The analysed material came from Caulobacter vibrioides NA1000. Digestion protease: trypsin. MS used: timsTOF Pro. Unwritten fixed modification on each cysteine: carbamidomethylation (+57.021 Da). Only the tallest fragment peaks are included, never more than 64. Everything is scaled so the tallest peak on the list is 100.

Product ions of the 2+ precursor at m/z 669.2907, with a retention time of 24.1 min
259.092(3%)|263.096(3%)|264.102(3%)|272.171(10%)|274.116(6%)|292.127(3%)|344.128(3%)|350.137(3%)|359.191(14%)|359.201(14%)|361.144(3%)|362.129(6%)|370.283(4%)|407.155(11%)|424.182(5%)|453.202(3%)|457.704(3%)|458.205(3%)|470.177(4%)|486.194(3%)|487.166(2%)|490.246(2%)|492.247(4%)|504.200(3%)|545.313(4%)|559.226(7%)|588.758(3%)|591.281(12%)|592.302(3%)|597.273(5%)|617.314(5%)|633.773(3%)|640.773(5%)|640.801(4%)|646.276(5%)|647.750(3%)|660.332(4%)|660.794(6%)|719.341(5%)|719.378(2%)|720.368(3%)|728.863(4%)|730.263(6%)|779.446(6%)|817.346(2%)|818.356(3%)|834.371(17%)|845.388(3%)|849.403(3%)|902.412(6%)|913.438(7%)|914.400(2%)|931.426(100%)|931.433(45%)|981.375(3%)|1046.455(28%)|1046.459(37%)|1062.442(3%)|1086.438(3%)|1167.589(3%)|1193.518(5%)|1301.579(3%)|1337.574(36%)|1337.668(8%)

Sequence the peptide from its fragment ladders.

At charge 2+, a precursor m/z of 669.2907 gives a neutral mass of 1336.567 Da.

Beginning at water plus a proton (19.018), read the y ions from the C-terminus:
y2 272.171: +253.153 = a gap consistent with P + R
y3 359.201: +87.030 = S
y4 490.246: +131.045 = M
y5 591.281: +101.035 = T
y6 719.341: +128.060 = Q
y7 834.371: +115.030 = D
y8 931.433: +97.062 = P
y9 1046.459: +115.026 = D
y10 1193.518: +147.059 = F
Remaining mass between the last y ion and MH+: 144.06 = a gap consistent with G + S

b series, N-terminal end first, starting from the mass of a proton (1.007):
b 292.127: +291.120 = a gap consistent with Q + Y
b 407.155: +115.028 = D
b 504.200: +97.045 = P

What the steps support is <gap 144.06>FDPDQTMS<gap 253.153>; they leave the rest open.

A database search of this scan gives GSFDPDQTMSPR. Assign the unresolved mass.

144.06: GS, 144.053 by calculation
253.153: PR, 253.154 by calculation
Peptide mass: 1336.572 Da (calculated).

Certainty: very strong, 99%
Explained peaks: 931.43 y8, 1046.46 y9, 1337.57 prec, 834.37 y7, 359.20 y3, 591.28 y5, 407.16 b4, 272.17 y2, 730.26 b7-NH3, 274.12 b3-H2O, 640.77 y11²⁺, 597.27 y10²⁺, 1193.52 y10, 719.34 y6, 458.21 y8-NH3²⁺ 13C, 486.19 b5-H2O, 457.70 y8-NH3²⁺, 504.20 b5, 588.76 y10-NH3²⁺, 292.13 b3, 817.35 y7-NH3, 914.40 y8-NH3, 490.25 y4